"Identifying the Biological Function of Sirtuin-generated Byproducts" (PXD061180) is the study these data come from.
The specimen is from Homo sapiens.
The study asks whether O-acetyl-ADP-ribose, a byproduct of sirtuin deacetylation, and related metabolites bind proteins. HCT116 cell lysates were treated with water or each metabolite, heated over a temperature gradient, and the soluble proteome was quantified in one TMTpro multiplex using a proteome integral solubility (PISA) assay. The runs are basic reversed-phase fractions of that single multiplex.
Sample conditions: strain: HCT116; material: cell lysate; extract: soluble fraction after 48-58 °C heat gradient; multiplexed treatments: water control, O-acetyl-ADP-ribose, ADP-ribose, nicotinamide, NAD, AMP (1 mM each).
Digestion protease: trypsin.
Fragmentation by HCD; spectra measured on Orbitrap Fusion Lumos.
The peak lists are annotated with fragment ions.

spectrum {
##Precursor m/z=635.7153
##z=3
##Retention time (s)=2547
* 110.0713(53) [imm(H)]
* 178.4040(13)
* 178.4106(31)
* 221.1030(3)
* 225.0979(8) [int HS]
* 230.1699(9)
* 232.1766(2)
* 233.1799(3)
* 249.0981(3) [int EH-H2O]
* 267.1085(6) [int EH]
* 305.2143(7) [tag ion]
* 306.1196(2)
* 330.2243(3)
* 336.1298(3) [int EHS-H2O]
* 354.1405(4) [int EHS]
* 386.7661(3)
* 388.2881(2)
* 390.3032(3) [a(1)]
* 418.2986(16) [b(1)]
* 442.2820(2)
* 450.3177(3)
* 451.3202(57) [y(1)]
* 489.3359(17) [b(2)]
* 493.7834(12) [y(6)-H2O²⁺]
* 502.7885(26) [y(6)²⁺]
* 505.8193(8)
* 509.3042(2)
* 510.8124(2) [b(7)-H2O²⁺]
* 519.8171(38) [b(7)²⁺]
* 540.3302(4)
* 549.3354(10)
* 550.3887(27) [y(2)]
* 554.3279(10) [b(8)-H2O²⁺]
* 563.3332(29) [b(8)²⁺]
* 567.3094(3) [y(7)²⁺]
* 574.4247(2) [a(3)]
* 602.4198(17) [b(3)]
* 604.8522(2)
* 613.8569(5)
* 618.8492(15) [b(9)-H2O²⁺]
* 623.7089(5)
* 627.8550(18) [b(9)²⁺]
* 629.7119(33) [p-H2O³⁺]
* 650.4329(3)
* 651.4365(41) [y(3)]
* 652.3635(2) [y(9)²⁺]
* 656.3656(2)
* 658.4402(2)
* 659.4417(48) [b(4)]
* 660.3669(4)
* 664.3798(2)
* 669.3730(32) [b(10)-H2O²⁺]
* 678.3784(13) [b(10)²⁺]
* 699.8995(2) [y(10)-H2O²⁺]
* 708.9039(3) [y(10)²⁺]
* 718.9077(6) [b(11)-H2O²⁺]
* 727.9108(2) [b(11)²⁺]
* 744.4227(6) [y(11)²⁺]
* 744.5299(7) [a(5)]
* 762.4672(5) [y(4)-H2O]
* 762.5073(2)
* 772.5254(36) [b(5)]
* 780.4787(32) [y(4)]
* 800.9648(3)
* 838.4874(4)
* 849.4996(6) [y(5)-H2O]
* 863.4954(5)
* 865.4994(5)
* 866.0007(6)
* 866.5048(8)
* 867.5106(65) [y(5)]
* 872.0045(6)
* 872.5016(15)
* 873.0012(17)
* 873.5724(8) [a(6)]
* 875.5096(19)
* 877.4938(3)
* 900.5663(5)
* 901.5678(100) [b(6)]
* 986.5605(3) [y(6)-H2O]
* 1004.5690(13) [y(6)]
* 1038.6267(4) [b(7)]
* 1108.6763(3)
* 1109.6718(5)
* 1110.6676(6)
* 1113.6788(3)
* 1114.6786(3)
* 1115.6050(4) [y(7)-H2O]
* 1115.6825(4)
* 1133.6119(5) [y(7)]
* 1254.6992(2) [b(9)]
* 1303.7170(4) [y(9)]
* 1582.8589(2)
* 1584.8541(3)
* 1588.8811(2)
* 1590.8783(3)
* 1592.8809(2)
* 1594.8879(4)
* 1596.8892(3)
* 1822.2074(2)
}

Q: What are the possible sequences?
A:
  [+304.2071]-LALGLEHSETVK[+304.2071]: 99%

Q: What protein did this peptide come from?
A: Thioredoxin domain-containing protein 5 (TXNDC5, Q8NBS9), residues 230 to 241.

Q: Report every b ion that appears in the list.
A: b1, b2, b3, b4, b5, b6, b7, b8, b9, b10 and b11.

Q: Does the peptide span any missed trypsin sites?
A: The peptide contains none.